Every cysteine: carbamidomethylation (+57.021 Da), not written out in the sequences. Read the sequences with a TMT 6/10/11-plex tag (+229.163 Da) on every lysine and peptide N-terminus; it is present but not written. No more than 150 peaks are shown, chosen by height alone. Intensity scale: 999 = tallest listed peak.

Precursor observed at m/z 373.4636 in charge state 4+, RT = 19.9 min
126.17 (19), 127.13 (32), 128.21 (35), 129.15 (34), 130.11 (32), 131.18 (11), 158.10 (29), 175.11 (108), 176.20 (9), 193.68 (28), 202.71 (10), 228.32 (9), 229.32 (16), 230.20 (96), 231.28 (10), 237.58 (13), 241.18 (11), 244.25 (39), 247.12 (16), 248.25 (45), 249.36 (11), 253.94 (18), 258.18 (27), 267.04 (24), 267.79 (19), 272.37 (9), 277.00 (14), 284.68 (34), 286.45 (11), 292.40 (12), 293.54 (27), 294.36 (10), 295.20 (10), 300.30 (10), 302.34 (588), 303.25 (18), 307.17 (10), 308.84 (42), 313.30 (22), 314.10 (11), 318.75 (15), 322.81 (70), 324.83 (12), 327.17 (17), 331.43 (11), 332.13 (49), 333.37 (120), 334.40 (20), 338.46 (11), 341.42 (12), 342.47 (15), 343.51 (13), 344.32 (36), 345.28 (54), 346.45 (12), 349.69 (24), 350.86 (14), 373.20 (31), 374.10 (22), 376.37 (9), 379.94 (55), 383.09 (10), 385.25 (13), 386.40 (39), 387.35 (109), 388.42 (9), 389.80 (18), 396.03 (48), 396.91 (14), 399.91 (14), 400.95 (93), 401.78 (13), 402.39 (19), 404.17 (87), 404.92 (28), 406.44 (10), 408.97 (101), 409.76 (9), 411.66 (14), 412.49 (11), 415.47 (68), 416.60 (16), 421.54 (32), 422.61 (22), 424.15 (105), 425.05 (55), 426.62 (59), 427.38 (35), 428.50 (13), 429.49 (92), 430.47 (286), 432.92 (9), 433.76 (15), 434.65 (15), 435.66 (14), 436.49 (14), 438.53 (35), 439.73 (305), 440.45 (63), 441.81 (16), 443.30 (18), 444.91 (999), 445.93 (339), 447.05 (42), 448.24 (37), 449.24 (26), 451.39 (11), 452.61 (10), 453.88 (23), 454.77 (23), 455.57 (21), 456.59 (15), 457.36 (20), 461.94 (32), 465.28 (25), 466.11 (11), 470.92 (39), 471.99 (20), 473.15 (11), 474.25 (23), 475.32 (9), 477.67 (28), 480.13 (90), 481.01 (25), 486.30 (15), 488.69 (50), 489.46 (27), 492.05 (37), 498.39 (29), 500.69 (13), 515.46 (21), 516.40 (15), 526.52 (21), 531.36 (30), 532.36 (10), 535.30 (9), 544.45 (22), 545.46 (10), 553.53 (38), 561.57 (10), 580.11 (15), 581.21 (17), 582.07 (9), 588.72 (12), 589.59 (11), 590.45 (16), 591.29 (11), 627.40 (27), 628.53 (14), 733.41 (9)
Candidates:
  REEEDAKR: very high
Elemental formula: C56[13C]8H109N17[15N]2O21 | Mass error: -0.1 ppm | From protein: Troponin T, fast skeletal muscle (Tnnt3, Q9QZ47) | Precursor neutral mass: 1489.825 Da
Ions assigned: 175.11 [y1] | 302.34 [y3²⁺] | 386.40 [b1] | 387.35 [b4²⁺] | 424.15 [y5²⁺] | 439.73 [b7³⁺] | 444.91 [b5²⁺] | 480.13 [b6²⁺ or y6-H2O²⁺]

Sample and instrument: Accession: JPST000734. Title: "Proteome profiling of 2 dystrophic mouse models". The material is from Mus musculus. Conditions of this sample: strain: C57BL/6 background; material: tibialis anterior muscle; health: mixed: healthy and Duchenne muscular dystrophy models; time: 16 weeks of age; multiplexed genotypes: wild type, mdx, mdx52 (3 mice each). Enzyme used for proteolysis: trypsin. Note that the data were acquired on Q Exactive with CID fragmentation. Fragment masses are of low resolution, good to about 0.5 m/z.